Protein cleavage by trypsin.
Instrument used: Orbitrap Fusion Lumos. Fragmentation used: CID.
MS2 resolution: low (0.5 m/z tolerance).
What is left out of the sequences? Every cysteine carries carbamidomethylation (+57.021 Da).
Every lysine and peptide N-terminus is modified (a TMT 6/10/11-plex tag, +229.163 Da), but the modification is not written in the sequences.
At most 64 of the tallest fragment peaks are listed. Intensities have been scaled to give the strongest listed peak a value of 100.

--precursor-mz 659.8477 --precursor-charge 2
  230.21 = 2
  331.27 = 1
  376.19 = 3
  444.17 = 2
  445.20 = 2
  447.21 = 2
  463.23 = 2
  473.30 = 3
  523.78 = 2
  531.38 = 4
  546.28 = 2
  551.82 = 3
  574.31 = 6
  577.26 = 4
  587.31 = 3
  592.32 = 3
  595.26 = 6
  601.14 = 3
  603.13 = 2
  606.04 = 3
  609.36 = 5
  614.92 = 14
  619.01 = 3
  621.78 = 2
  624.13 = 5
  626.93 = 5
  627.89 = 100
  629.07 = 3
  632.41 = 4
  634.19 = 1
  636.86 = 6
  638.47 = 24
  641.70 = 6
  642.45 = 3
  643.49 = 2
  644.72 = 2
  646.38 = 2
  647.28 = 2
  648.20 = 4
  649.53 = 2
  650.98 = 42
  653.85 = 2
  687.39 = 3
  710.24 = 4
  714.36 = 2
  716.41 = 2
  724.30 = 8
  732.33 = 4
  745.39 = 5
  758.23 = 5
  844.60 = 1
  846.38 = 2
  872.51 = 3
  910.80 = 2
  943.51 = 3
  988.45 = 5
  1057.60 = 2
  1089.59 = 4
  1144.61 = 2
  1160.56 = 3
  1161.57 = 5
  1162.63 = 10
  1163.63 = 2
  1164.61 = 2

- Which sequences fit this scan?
  TNEIANANSR (99%)

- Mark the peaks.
  376.19	y3
447.21	y4
632.41	y6
745.39	y7
988.45	y9
331.27	b1
574.31	b3
687.39	b4
872.51	b6
943.51	b7
1144.61	b9
546.28	a3
650.98	parent-H2O++

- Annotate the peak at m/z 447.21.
  What appears at m/z 447.21 is y4, namely the last 4 residues (ANSR), charge 1+.

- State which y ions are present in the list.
  y3, y4, y6, y7 and y9.